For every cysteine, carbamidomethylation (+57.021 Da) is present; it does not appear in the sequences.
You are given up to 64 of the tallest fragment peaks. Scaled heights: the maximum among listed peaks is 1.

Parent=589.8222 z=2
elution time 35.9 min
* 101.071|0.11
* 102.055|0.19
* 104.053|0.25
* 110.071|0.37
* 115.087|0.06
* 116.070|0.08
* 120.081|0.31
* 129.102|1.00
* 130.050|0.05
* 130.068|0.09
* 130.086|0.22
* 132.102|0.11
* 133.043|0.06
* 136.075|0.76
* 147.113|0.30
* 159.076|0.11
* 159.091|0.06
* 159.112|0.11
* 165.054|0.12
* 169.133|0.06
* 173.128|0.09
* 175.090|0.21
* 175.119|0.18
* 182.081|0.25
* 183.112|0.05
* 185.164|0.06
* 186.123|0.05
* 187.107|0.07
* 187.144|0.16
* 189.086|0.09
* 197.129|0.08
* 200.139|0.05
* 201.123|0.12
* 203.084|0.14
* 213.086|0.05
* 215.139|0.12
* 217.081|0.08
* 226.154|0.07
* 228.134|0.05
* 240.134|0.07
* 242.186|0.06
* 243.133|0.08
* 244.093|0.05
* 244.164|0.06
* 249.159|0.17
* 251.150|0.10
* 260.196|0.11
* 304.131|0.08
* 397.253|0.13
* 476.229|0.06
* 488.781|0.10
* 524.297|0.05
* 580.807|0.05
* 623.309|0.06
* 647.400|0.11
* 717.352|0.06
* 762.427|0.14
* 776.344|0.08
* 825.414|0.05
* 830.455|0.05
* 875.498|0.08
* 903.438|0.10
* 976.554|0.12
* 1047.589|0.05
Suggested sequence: MATLDHLHLK
Certainty: 99%
Close rivals: none in contention
Mods: none
Formula: C52H87N15O14S
Theoretical neutral mass: 1177.6278 Da
Precursor error: +1.8 ppm
Intensity explained: 42%
Bond coverage: 8 of 9
Residues whose order the peaks leave open: H6-L7
Fragment matches:
147.113 y1
260.196 y2
397.253 y3
647.400 y5
762.427 y6
875.498 y7
976.554 y8
488.781 y8++
1047.589 y9
524.297 y9++
203.084 b2
304.131 b3
129.102 y1-H2O
130.086 y1-NH3
242.186 y2-H2O
175.090 a2
580.807 precursor-H2O++
104.053 imm M
110.071 imm H

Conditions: Sample: Homo sapiens. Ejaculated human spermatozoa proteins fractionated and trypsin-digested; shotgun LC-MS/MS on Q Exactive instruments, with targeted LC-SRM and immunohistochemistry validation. Sample conditions: material: ejaculated spermatozoa. Proteins were subjected to digestion with trypsin. The method of fragmentation was HCD.